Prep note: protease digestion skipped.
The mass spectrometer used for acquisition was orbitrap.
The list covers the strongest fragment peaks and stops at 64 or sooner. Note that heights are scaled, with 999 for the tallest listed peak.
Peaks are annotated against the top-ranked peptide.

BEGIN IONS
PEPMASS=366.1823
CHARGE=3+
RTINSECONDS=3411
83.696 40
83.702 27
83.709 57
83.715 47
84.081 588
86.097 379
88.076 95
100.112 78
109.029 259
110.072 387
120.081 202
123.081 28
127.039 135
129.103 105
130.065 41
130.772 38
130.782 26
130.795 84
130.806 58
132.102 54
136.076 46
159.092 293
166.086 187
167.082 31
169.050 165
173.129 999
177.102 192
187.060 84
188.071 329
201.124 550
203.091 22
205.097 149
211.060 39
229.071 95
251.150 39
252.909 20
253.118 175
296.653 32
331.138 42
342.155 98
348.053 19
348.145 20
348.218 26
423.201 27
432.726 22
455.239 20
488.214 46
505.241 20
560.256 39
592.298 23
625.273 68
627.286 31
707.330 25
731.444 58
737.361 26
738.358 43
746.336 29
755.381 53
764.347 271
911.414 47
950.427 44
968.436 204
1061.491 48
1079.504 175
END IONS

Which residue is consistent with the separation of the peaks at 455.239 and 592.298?
The separation is 137.059, consistent with histidine (H) at residue mass 137.059.

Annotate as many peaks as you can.
205.10: y1 +W; 342.16: y2 +H; 455.24: y3 +I; 592.30: y4 +H; 296.65: y4 2+; 707.33: y5 +D; 764.35: y6 +G; 911.41: y7 +F; 968.44: y8 +G; 505.24: b5; 755.38: b7 +HI; 746.34: y6-H2O; 950.43: y8-H2O; 488.21: b5-NH3; 625.27: b6-NH3; 738.36: b7-NH3; 423.20: internal GDHI; 84.08: K-NH3 immonium; 86.10: L/I immonium; 110.07: H immonium; 120.08: F immonium; 159.09: W immonium

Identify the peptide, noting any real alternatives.
1. KGFGDHIHW: 99%

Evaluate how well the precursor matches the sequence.
Against the calculated m/z of 366.1823, the error is +0.1 ppm.

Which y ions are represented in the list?
y1, y2, y3, y4, y5, y6, y7 and y8.